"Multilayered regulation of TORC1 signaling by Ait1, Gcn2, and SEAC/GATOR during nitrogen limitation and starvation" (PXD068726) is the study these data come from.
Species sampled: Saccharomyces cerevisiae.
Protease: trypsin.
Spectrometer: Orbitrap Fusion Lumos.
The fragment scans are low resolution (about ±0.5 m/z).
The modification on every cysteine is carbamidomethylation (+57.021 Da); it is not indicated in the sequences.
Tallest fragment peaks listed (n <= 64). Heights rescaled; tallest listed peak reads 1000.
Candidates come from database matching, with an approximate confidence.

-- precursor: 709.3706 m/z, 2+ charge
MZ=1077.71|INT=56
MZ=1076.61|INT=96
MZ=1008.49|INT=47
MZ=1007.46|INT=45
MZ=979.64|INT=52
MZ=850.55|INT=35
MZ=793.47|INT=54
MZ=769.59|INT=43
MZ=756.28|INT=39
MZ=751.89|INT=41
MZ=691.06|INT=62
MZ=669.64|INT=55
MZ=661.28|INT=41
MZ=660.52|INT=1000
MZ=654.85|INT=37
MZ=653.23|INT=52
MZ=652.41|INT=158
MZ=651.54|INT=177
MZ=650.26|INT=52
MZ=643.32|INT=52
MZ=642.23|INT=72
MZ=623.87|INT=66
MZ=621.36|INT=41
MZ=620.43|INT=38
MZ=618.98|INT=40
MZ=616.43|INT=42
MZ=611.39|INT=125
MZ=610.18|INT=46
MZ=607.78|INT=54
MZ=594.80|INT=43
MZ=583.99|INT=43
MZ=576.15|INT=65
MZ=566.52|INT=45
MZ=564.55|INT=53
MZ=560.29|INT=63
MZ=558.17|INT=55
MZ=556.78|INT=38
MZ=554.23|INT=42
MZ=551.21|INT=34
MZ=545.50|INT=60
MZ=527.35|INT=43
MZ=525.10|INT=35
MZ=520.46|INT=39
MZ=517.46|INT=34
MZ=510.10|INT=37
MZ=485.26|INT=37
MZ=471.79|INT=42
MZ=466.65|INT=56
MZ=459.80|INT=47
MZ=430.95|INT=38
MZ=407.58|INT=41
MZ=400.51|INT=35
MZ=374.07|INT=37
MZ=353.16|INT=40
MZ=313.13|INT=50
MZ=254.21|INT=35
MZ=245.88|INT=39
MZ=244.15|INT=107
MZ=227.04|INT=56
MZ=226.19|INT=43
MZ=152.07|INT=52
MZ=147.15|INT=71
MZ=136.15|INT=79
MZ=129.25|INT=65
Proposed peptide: no confident match